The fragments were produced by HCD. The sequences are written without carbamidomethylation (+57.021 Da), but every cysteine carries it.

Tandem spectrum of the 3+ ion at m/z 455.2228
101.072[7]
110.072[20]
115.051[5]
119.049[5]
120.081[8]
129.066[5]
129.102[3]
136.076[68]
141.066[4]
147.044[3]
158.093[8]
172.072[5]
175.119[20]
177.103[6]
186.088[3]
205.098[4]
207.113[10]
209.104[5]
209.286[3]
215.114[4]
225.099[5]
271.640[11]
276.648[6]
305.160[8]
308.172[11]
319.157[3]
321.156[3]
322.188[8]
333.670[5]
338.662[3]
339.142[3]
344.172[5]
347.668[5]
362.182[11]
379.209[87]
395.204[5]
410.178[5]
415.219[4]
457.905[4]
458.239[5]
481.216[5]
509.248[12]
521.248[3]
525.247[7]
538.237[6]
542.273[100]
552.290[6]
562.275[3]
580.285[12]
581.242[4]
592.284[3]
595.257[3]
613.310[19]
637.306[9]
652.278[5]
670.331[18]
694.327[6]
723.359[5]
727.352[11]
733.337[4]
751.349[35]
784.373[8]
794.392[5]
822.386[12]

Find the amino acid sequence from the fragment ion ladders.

Taking the precursor at m/z 455.2228 with its charge of 3+, we get a neutral mass of 1362.647 Da.

Start at 19.018 (water plus a proton) and follow the y series from the C-terminus:
y1 175.119: +156.101 = R
y2 322.188: +147.069 = F
y3 379.209: +57.021 = G
y4 542.273: +163.064 = Y
y5 613.310: +71.037 = A
y6 670.331: +57.021 = G
y7 727.352: +57.021 = G
y8 784.373: +57.021 = G
Final y -> MH+: 579.28 = residues not identified by this step

The b-ion series, read from the N-terminus, with a start of 1.007 (one proton):
b? 308.172: +307.165 = residues not identified by this step
b? 395.204: +87.032 = S
b? 509.248: +114.044 = possibly N, or G + G
b? 580.285: +71.037 = A
b? 637.306: +57.021 = G
b? 694.327: +57.021 = G
b? 751.349: +57.022 = G
b? 822.386: +71.037 = A

From these steps alone: {307.165}S{114.044}AGGGAYGFR.

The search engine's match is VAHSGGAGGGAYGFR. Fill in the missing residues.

The gap of 307.165 is VAH, calculated 307.164.
The gap of 114.044 is GG, calculated 114.043.
Whole peptide: calculated 1362.643 Da, measured 1362.647.

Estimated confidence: 99%
Fragment assignments:
| m/z | ion |
|---|---|
| 542.273 | y4 |
| 379.209 | y3 |
| 136.076 | immonium Y |
| 751.349 | b10 |
| 110.072 | immonium H |
| 175.119 | y1 |
| 613.310 | y5 |
| 670.331 | y6 |
| 580.285 | b7 |
| 822.386 | b11 |
| 509.248 | b6 |
| 308.172 | b3 |
| 727.352 | y7 |
| 271.640 | y4^2 |
| 362.182 | y3-17 |
| 637.306 | b8 |
| 305.160 | y2-17 |
| 322.188 | y2 |
| 158.093 | y1-17 |
| 120.081 | immonium F |
| 784.373 | y8 |
| 525.247 | y4-17 |
| 101.072 | internal GA-28 |
| 177.103 | internal GF-28 |
| 552.290 | a7 |
| 694.327 | b9 |
| 209.104 | internal AH |
| 794.392 | a11 |
| 395.204 | b4 |
| 723.359 | a10 |
| 115.051 | internal GG |
| 129.066 | internal GA |
| 172.072 | internal GGG |
| 225.099 | internal HS |
| 347.668 | b9^2 |
| 733.337 | b10-18 |
| 205.098 | internal GF |
| 319.157 | b8^2 |
| 186.088 | internal GGA |
| 338.662 | b9-18^2 |
| 562.275 | b7-18 |
| 339.142 | internal HSGG |